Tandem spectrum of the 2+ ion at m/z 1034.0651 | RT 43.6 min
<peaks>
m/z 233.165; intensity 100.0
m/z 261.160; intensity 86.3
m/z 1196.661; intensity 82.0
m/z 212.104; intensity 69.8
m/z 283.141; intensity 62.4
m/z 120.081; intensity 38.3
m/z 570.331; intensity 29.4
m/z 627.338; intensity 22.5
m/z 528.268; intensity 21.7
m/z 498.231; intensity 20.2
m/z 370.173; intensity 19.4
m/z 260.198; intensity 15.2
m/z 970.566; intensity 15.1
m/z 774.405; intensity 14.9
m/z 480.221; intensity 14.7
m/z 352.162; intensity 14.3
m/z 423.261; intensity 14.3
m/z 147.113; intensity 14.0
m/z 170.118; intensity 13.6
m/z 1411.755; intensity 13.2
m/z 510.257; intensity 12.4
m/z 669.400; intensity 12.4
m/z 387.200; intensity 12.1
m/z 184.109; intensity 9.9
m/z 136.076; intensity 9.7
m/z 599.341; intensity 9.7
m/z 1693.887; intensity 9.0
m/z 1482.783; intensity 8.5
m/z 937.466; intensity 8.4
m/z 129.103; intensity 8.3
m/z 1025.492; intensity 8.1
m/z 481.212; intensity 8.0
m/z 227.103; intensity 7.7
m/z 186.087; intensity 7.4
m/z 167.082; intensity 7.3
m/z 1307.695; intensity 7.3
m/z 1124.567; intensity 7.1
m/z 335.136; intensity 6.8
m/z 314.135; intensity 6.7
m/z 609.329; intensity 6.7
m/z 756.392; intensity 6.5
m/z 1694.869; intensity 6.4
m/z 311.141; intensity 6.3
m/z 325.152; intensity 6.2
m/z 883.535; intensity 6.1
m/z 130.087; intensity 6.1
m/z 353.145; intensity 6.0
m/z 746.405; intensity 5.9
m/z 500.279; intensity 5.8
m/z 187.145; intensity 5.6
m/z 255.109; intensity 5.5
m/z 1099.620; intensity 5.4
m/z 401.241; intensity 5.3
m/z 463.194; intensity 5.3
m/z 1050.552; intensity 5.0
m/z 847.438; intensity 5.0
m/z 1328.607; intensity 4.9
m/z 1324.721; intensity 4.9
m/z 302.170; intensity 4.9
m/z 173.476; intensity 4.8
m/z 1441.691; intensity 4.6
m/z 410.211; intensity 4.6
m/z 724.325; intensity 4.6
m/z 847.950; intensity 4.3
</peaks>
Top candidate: FLIPNASQPESK(+86.04)VFYLK
Estimated probability: 90%
Mods: hydroxyisobutyrylation on K12
Chemical formula: C99H151N21O27
Calculated mass: 2066.1088 Da
Precursor error: +3.3 ppm
Intensity explained: 78%
Cleavages seen: 13 of 16
From protein: 14-3-3 protein zeta/delta (Ywhaz, P63101)
Protein positions: 104-120
Taxon: Mus musculus
Precursor neutral mass: 2066.116 Da
Matched peaks: 147.113: y1 | 260.198: y2 | 423.261: y3 | 570.331: y4 | 669.400: y5 | 883.535: y6 | 970.566: y7 | 1196.661: y9 | 1324.721: y10 | 1411.755: y11 | 1482.783: y12 | 1693.887: y14 | 261.160: b2 | 129.103: y1-H2O | 130.087: y1-NH3 | 1307.695: y10-NH3 | 233.165: a2 | 184.109: internal-PN-CO | 186.087: internal-NA | 212.104: internal-PN | 227.103: internal-PE | 283.141: internal-PNA | 302.170: internal-SK(+86.04) | 311.141: internal-FY | 314.135: internal-PES | 370.173: internal-PNAS | 401.241: internal-SK(+86.04)V | 410.211: internal-VFY | 498.231: internal-PNASQ | 528.268: internal-PESK(+86.04) | 627.338: internal-PESK(+86.04)V | 774.405: internal-PESK(+86.04)VF | 120.081: imm. F | 136.076: imm. Y

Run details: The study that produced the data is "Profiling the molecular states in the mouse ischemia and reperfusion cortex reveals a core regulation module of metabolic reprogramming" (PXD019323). Sample species: Mus musculus. Digestion was done with trypsin. The instrument was Q Exactive Plus, and the fragmentation method was HCD.